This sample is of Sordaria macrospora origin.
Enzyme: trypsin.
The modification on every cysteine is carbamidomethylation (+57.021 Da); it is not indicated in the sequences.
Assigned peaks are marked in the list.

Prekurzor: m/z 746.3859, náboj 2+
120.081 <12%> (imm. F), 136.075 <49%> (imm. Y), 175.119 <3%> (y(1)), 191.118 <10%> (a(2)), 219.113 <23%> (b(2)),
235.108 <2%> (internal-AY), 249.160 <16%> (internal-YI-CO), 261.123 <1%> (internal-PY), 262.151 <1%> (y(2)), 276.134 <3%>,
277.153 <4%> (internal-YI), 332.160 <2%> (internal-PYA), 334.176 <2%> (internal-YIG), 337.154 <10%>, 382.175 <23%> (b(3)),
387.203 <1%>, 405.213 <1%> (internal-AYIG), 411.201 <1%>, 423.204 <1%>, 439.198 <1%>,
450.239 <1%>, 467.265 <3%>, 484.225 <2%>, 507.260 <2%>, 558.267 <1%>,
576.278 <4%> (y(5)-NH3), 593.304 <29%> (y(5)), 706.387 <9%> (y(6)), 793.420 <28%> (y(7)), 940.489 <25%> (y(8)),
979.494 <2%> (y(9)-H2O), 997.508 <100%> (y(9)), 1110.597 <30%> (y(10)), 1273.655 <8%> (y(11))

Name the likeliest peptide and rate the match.
FAYIGFSLPYASR
Posterior probability: 0.99